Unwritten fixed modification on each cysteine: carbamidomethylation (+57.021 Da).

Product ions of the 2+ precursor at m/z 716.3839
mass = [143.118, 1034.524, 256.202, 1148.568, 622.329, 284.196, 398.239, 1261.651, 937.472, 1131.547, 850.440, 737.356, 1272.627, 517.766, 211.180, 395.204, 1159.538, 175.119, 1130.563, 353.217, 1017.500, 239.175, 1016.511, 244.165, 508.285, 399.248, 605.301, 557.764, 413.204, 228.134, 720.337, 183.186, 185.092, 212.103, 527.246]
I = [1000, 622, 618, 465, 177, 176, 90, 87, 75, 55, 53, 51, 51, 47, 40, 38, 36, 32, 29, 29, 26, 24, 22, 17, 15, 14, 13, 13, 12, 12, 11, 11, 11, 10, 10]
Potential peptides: not identified
Neutral mass: 1430.753 Da

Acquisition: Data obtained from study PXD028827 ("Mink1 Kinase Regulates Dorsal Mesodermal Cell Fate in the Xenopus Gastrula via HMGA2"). The sample is from Xenopus tropicalis. Sample details: material: whole embryo lysate, soluble fraction; genotype: mink1 crispant; treatment: Cas9 with mink1 sgRNA injection; time: stage 10. The mass spectrometer used for acquisition was LTQ Orbitrap Elite.